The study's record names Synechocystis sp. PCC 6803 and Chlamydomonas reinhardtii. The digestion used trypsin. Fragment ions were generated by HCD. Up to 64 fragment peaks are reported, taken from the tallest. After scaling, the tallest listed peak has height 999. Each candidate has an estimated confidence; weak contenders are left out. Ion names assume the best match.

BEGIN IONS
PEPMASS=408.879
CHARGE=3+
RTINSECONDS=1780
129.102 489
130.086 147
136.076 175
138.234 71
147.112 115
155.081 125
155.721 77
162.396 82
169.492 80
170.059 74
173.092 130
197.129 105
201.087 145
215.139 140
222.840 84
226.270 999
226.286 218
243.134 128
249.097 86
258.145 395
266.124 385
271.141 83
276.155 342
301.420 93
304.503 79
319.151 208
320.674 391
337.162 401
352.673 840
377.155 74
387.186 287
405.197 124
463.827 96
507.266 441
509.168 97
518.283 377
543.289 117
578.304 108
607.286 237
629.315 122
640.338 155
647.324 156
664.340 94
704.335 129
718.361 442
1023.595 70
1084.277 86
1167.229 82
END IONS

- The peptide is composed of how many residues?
  Residue count: 11.

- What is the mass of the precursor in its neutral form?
  1223.615 Da, where the mass equals 3 times (m/z − 1.00728).

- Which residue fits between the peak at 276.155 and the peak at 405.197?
  Here the gap is 129.042, a match for glutamate (E) with its residue mass of 129.043.

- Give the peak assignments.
  y1 147.112, y2 276.155, y3 405.197, y4 518.283, y5 647.324, y6 718.361, b2 266.124, b3 337.162, b5 507.266, b6 578.304, y1-H2O 129.102, y1-NH3 130.086, y2-H2O 258.145, y3-H2O 387.186, y5-H2O 629.315, b2-NH3 249.097, b3-H2O 319.151, AE-CO internal 173.092, AE internal 201.087, EL-CO internal 215.139, EL internal 243.134, QAA internal 271.141

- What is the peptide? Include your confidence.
  1) HQAAVAELEEK, almost certain

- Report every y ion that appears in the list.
  y1, y2, y3, y4, y5 and y6.

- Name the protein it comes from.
  60S ribosomal protein L13a (CHLRE_12g532550v5, A0A2K3D4X3, Chlamydomonas reinhardtii), residues 135 to 145.

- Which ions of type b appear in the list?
  b2, b3, b5 and b6.

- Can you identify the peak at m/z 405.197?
  You are looking at y3 at m/z 405.197, which corresponds to the last 3 residues (EEK), charge 1+.